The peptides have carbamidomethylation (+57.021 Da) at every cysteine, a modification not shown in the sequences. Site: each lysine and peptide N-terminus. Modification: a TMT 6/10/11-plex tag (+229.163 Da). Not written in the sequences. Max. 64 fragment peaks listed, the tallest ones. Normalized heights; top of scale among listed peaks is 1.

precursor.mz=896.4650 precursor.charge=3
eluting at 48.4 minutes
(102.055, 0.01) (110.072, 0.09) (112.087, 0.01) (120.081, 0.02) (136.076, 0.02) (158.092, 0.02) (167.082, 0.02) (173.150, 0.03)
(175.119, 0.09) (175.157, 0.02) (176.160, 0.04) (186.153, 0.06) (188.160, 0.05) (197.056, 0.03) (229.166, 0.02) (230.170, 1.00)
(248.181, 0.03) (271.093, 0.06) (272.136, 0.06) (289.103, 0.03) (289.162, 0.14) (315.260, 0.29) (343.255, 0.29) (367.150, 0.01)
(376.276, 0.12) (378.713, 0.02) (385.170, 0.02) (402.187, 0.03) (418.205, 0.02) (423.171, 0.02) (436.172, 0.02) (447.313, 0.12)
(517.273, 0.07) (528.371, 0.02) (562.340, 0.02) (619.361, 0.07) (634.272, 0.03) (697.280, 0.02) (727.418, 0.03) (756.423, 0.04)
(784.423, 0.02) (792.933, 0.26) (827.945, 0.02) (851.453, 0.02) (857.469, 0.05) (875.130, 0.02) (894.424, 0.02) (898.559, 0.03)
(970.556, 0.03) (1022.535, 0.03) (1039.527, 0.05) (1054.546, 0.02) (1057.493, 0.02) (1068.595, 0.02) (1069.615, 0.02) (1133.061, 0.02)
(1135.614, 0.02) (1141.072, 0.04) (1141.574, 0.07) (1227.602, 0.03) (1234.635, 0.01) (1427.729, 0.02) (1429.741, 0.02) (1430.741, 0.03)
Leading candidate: IPSAEM[Oxidation]NDKGLYTFEVENR
Confidence in the match: secure
Chemical formula: C112[13C]8H189N27[15N]2O38S; Calculated monoisotopic mass: 2686.3678 Da; Precursor error: +2.0 ppm; Bond coverage: 10 of 18; Protein: Titin (Ttn, A2ASS6); Location: 7592-7610; Taxon: Mus musculus; Measured neutral mass: 2686.373 Da
Peak labels: 102.06 immonium E, 112.09 immonium R-NH3, 120.08 immonium F, 136.08 immonium Y, 158.09 y1-NH3, 175.12 y1, 230.17 intact tag, 272.14 y2-NH3, 289.16 y2, 315.26 a1, 343.26 b1, 385.17 int. PSAE, 418.21 y3, 517.27 y4, 528.37 int. KGL, 727.42 b5, 784.42 y11-NH3++, 792.93 y11++, 875.13 prec-CH4SO+++, 894.42 y7, 1039.53 b8-CH4SO, 1057.49 y8, 1227.60 y10

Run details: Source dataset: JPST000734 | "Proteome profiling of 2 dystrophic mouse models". Sample source (organism): Mus musculus. The sample: strain: C57BL/6 background; material: tibialis anterior muscle; health: mixed: healthy and Duchenne muscular dystrophy models; time: 16 weeks of age; multiplexed genotypes: wild type, mdx, mdx52 (3 mice each); fraction: IEF fraction 37. The peptides come from proteins digested with trypsin. Instrument: Q Exactive (fragmentation by HCD).